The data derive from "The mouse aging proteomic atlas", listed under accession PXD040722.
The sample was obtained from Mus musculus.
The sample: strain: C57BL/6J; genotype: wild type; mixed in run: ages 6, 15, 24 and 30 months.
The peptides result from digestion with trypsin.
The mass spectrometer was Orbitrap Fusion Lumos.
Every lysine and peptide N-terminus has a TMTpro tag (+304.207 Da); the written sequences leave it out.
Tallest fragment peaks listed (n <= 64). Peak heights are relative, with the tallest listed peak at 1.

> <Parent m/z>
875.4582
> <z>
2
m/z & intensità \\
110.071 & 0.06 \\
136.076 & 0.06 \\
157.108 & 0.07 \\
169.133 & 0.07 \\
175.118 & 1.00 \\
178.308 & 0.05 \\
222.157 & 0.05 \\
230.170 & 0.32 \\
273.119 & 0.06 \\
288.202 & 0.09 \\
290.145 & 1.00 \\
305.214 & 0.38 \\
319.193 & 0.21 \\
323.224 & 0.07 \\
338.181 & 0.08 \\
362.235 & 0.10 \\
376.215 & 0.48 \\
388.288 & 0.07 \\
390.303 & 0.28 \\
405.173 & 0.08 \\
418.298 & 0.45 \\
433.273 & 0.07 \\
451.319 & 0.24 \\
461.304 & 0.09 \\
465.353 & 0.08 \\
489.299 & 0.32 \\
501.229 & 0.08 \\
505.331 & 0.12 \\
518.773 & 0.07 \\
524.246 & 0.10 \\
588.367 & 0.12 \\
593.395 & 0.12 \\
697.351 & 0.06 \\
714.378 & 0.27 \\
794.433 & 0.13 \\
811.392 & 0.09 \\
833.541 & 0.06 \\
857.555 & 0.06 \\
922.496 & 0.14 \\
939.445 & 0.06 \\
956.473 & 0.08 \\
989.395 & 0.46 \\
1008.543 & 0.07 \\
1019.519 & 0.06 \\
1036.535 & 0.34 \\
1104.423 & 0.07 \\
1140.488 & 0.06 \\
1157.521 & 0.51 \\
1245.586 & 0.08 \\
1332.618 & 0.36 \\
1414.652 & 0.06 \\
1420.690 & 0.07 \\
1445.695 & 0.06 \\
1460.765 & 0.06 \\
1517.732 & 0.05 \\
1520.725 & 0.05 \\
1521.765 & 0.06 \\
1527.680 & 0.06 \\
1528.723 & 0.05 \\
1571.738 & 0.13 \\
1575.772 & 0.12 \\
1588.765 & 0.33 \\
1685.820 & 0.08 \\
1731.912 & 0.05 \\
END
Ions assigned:
m/z 157.108: y1-H2O
m/z 175.118: y1
m/z 273.119: y2-NH3
m/z 290.145: y2
m/z 305.214: intact tag
m/z 390.303: a1
m/z 405.173: y3
m/z 418.298: b1
m/z 501.229: y4-NH3
m/z 505.331: b2
m/z 697.351: y6-NH3
m/z 714.378: y6
m/z 794.433: b4
m/z 811.392: y7-NH3
m/z 922.496: b5
m/z 939.445: y8-NH3
m/z 956.473: y8
m/z 1008.543: a6
m/z 1019.519: b6-NH3
m/z 1036.535: b6
m/z 1157.521: y9-NH3
m/z 1245.586: y10
m/z 1332.618: y11
m/z 1460.765: b10
Possible identities:
* ISAW[+31.9898]QNPVLDDR | 90%
Modifications: dioxidation on W4
Molecular formula: C70[13C]7H121N19[15N]2O25
Monoisotopic mass: 1748.9018 Da
Precursor error: +0.0 ppm
Bond coverage: 8 of 11
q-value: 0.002
Protein match: Non-lysosomal glucosylceramidase (Gba2, Q69ZF3)
Location: 450-461
Order taken from the database: A3-W4, P7-L9